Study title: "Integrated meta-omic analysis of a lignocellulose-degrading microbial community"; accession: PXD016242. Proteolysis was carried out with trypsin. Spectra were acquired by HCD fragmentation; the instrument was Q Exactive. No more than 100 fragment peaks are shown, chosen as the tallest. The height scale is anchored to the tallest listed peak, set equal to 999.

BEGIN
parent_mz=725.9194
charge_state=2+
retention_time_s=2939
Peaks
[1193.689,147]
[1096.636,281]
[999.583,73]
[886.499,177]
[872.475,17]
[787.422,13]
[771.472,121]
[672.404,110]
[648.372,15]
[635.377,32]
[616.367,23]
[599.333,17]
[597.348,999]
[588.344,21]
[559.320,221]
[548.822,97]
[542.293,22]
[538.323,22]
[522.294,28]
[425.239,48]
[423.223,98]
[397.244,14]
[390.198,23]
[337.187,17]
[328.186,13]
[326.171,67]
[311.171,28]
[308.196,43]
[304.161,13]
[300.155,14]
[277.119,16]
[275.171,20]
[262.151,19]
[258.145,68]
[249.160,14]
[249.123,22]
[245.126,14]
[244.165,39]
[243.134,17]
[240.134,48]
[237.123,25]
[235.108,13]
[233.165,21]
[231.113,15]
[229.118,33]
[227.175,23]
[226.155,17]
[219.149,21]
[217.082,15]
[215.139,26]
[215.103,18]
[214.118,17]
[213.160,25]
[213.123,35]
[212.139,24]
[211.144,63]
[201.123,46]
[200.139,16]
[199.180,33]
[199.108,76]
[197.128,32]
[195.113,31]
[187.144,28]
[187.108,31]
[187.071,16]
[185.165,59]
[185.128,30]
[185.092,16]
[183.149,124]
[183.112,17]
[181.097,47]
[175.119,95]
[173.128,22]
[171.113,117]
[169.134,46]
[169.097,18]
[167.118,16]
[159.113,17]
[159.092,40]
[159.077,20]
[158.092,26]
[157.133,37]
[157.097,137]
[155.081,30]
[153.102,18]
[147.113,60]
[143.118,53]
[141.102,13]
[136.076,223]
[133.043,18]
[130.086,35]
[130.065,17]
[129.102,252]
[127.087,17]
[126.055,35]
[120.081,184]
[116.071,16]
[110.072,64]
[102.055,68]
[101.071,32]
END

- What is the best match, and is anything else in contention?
  GVTPPIDVLPSLSR, confident

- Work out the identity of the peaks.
    175.119 y1
  262.151 y2
  559.320 y5
  672.404 y6
  771.472 y7
  886.499 y8
  999.583 y9
  1096.636 y10
  548.822 y10^2+
  1193.689 y11
  597.348 y11^2+
  157.097 b2
  258.145 b3
  158.092 y1-NH3
  245.126 y2-NH3
  542.293 y5-NH3
  588.344 y11-H2O^2+
  240.134 b3-H2O
  337.187 b4-H2O
  129.102 a2
  167.118 int(PP-CO)
  171.113 int(TP-CO)
  173.128 int(VT-CO)
  181.097 int(TP-H2O)
  183.112 int(VT-H2O)
  183.149 int(PI-CO)
  185.092 int(PS)
  185.165 int(VL-CO)
  187.108 int(DV-CO)
  195.113 int(PP)
  199.108 int(TP)
  201.123 int(VT)
  211.144 int(PI)
  213.160 int(VL)
  215.103 int(DV)
  229.118 int(ID)
  308.196 int(PPI)
  326.171 int(PID)
  328.186 int(IDV)
  397.244 int(VLPS)
  423.223 int(PPID)
  425.239 int(PIDV)
  522.294 int(PPIDV)
  538.323 int(PIDVL)
  635.377 int(PPIDVL)

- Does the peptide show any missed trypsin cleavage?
  Missed sites: 0.